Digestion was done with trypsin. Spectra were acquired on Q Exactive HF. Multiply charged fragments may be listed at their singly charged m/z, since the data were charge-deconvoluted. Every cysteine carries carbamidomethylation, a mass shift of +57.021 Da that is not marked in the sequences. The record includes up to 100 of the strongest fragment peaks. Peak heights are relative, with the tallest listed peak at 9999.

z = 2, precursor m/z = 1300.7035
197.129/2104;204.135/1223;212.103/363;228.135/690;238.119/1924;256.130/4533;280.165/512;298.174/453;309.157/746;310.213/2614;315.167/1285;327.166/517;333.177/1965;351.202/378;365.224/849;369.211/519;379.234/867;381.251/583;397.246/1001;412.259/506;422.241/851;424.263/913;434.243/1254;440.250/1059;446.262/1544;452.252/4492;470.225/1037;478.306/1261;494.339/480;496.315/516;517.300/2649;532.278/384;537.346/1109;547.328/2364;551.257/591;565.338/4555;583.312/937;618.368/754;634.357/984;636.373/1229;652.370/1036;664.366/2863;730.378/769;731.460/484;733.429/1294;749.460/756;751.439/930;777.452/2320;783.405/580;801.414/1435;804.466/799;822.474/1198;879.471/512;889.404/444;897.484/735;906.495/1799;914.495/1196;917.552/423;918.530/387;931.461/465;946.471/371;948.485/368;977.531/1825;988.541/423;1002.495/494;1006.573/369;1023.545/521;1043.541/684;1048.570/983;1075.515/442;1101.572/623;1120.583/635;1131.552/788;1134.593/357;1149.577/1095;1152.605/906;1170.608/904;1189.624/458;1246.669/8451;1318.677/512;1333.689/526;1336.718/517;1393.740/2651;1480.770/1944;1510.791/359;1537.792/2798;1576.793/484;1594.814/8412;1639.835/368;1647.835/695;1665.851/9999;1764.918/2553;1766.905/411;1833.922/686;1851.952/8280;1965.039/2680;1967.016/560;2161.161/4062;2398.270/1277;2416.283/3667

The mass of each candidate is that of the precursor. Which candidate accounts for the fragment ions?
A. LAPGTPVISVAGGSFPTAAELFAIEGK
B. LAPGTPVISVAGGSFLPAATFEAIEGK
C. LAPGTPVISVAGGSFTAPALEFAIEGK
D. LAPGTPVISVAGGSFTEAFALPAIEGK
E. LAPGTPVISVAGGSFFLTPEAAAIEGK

A fits best. The b and y ions that match come to 23 for A, 18 for B, 21 for C, 18 for D and 18 for E.

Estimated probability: 99%
Labelled peaks: {"internal PV": 197.129, "y2+": 204.135, "internal VAG": 228.135, "internal PGT-H2O": 238.119, "internal PGT": 256.130, "internal TPV-H2O": 280.165, "internal TPV": 298.174, "internal PVI": 310.213, "y3-H2O+": 315.167, "internal APGT": 327.166, "y3+": 333.177, "internal PVIS": 397.246, "a5+": 412.259, "b5-H2O+": 422.241, "b5+": 440.250, "y4+": 446.262, "internal PGTPV": 452.252, "internal PTAAE": 470.225, "internal PVISV": 496.315, "y5+": 517.300, "internal PGTPVI": 565.338, "internal PTAAEL": 583.312, "b7-H2O+": 618.368, "b7+": 636.373, "y6+": 664.366, "b8+": 749.460, "y7+": 777.452, "y8+": 906.495, "b10-H2O+": 917.552, "y9+": 977.531, "y21-H2O++": 1023.545, "y10+": 1048.570, "y12+": 1246.669, "b15-H2O+": 1336.718, "y13+": 1393.740, "y14+": 1480.770, "y15+": 1537.792, "y16-H2O+": 1576.793, "y16+": 1594.814, "y17-H2O+": 1647.835, "y17+": 1665.851, "y18+": 1764.918, "y19+": 1851.952, "y20+": 1965.039, "y22+": 2161.161, "y25-H2O+": 2398.270, "y25+": 2416.283}